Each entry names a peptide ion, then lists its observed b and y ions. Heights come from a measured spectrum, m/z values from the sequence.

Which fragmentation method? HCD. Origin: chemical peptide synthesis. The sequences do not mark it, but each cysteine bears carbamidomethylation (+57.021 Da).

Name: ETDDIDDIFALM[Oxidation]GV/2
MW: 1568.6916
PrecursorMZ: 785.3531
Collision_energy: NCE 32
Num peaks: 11
175.108 12 y2
231.098 7 b2
322.143 100 y3
435.227 27 y4
461.151 13 b4
506.264 8 y5
653.333 10 y6
804.289 19 b7
917.373 28 b8
1064.442 6 b9
1135.479 13 b10

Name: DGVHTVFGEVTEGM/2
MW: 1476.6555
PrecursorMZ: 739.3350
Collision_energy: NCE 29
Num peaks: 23
150.058 64 y1
207.080 73 y2
336.122 24 y3
407.198 2 b8^2
409.183 15 b4
437.170 39 y4
471.719 27 b9^2
510.231 19 b5
521.254 17 b10^2
536.238 11 y5
571.777 42 b11^2
609.299 41 b6
636.299 8 b12^2
664.810 13 b13^2
722.303 2 y7
756.367 38 b7
813.389 15 b8
869.371 3 y8
942.432 100 b9
1041.500 71 b10
1142.548 22 b11
1271.590 11 b12
1328.612 5 b13

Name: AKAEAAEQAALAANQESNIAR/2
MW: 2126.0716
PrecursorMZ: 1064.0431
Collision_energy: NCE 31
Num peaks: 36
175.119 17 y1
200.139 19 b2
246.156 12 y2
271.176 12 b3
359.240 5 y3
400.219 18 b4
471.256 23 b5
473.283 7 y4
542.293 24 b6
560.315 22 y5
671.336 24 b7
689.358 14 y6
719.868 3 b15^2
799.394 22 b8
817.416 11 y7
870.432 23 b9
931.459 33 y8
941.469 28 b10
1002.496 70 y9
1028.525 5 y20^2
1054.553 23 b11
1073.533 100 y10
1125.590 17 b12
1186.617 62 y11
1196.627 10 b13
1257.655 77 y12
1310.670 3 b14
1328.692 70 y13
1438.729 4 b15
1456.750 49 y14
1567.771 5 b16
1585.793 36 y15
1656.830 29 y16
1727.867 15 y17
1856.910 5 y18
1927.947 6 y19

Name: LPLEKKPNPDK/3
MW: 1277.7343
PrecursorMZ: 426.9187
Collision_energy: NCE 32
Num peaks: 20
147.113 34 y1
180.100 1 y3^2
211.144 49 b2
262.140 12 y2
285.648 14 y5^2
324.228 2 b3
349.695 3 y6^2
359.193 62 y3
413.743 27 y7^2
453.271 3 b4
473.235 10 y4
478.264 34 y8^2
534.806 100 y9^2
566.822 4 b10^2
570.288 82 y5
583.332 71 y10^2
698.383 32 y6
826.478 23 y7
955.521 23 y8
1068.605 6 y9

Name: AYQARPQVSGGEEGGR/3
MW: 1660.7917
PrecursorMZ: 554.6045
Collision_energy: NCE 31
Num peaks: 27
175.119 1 y1
235.108 7 b2
289.162 5 y3
295.656 1 b5^2
363.166 2 b3
374.665 1 y8^2
408.212 2 b7^2
418.204 5 y4
434.203 1 b4
457.746 2 b8^2
501.262 1 b9^2
536.755 3 y11^2
547.247 2 y5
590.305 4 b5
604.269 5 y6
614.805 7 y12^2
650.324 51 y13^2
661.290 14 y7
714.353 100 y14^2
748.322 18 y8
795.885 6 y15^2
815.416 5 b7
847.390 4 y9
914.484 2 b8
975.449 1 y10
1001.516 1 b9
1072.502 4 y11

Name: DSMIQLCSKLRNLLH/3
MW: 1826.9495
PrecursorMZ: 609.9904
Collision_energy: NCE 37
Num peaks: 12
156.077 100 y1
203.066 5 b2
269.161 7 y2
334.107 5 b3
447.191 2 b4
570.819 3 y9^2
627.361 7 y10^2
691.390 5 y11^2
747.932 5 y12^2
813.453 2 y13^2
980.600 2 y8
1140.631 2 y9

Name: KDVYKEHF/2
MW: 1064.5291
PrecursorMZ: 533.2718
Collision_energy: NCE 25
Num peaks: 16
166.086 8 y1
244.129 17 b2
303.145 23 y2
343.198 15 b3
411.711 4 y6^2
432.188 11 y3
450.732 100 b7^2
469.224 23 y7^2
506.261 8 b4
560.283 16 y4
634.356 7 b5
723.346 30 y5
763.398 9 b6
822.414 37 y6
900.457 9 b7
937.441 83 y7

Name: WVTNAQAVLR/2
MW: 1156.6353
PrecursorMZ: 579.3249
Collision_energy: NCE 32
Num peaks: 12
175.119 7 y1
286.155 11 b2
288.203 4 y2
387.271 3 y3
436.751 1 y8^2
458.309 9 y4
572.283 1 b5
586.367 12 y5
657.404 15 y6
771.447 20 y7
872.495 100 y8
971.563 20 y9

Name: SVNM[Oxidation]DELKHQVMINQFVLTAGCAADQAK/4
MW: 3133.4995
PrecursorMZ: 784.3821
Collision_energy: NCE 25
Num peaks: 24
147.113 12 y1
187.108 11 b2
346.208 7 y3
382.174 8 y7^2
446.203 6 y9^2
461.235 16 y4
496.727 17 y10^2
532.273 21 y5
595.287 30 b15^3
603.310 32 y6
644.310 23 b16^3
677.333 24 b17^3
748.710 23 b19^3
763.340 27 y7
772.389 10 b20^3
820.362 100 y8
891.399 39 y9
892.427 73 b15^2
965.961 67 b16^2
992.447 48 y10
1015.495 69 b17^2
1016.496 33 y27^3
1072.037 27 b18^2
1105.531 25 y11

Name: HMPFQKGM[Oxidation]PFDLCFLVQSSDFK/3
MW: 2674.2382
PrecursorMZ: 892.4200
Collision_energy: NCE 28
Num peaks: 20
147.113 8 y1
269.107 100 b2
294.181 14 y2
496.240 6 y4
583.272 12 y5
609.283 5 b10^2
641.286 4 b5
711.331 14 y6
803.354 5 b13^2
810.399 21 y7
851.911 9 y14^2
923.483 14 y8
933.430 7 b15^2
973.438 7 b8
1070.552 12 y9
1204.077 58 y20^2
1230.582 13 y10
1269.597 6 y21^2
1343.666 16 y11
1458.693 8 y12

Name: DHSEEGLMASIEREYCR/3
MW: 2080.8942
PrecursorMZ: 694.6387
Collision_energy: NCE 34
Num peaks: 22
175.119 19 y1
235.088 10 b4^2
253.093 100 b2
335.150 2 y2
340.125 11 b3
392.182 7 y5^2
456.703 1 y6^2
469.168 3 b4
498.213 6 y3
556.761 2 y8^2
592.280 3 y9^2
598.210 2 b5
627.255 3 y4
655.232 1 b6
657.800 6 y10^2
714.342 3 y11^2
742.853 28 y12^2
768.316 2 b7
783.357 2 y5
807.374 22 y13^2
871.895 30 y14^2
915.411 84 y15^2

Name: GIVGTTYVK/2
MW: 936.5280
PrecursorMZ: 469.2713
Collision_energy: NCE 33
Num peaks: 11
147.113 22 y1
171.113 72 b2
246.181 17 y2
270.181 7 b3
306.174 1 y5^2
384.219 6 y7^2
409.245 16 y3
510.292 12 y4
611.340 17 y5
668.361 100 y6
767.430 84 y7

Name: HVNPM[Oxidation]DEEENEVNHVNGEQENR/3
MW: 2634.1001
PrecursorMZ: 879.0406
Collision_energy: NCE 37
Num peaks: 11
175.119 37 y1
237.135 95 b2
289.162 27 y2
351.178 39 b3
732.327 28 y6
846.370 100 y7
945.438 66 y8
1082.497 36 y9
1097.420 15 b9
1196.540 34 y10
1295.609 13 y11